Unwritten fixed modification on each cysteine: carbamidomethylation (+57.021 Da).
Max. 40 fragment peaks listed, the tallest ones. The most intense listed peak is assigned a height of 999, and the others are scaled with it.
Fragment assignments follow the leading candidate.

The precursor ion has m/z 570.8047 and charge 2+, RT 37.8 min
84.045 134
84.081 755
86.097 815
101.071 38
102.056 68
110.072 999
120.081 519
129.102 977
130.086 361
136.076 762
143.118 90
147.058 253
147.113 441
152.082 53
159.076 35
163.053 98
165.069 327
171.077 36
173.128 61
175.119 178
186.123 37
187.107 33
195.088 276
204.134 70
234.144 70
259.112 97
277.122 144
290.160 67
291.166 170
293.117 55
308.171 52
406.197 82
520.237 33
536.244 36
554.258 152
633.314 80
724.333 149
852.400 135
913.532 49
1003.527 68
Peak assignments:
m/z 84.081: Imm-K-NH3
m/z 86.097: Imm-L/I
m/z 110.072: Imm-H
m/z 129.102: y1-H2O
m/z 130.086: y1-NH3
m/z 147.113: y1
m/z 186.123: y2-H2O
m/z 187.107: y2-NH3
m/z 195.088: b2
m/z 204.134: y2
m/z 290.160: b3-H2O
m/z 291.166: y3
m/z 308.171: b3
m/z 406.197: y4
m/z 520.237: y5
m/z 633.314: y6
Proposed peptide: HGLSILNDSGK
Estimated confidence: firm, 99%
Mods: none | Elemental formula: C48H81N15O17 | Monoisotopic mass: 1139.5935 Da | Matched intensity: 59% | Precursor neutral mass: 1139.595 Da | Order not shown by the fragments: H1-G2, S4-I5

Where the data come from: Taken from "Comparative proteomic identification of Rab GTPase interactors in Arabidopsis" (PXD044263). The sample is from Arabidopsis thaliana. The sample: strain: Col-0; material: roots; treatment: naphthyl acetic acid; dose: 5 µM; time: 3 days after treatment (17 days growth); medium: 0.3x Murashige and Skoog, 1% sucrose, liquid; extract: anti-GFP co-immunoprecipitation of crosslinked microsomes. Enzyme used for proteolysis: trypsin. The experiment used Q Exactive as its mass spectrometer.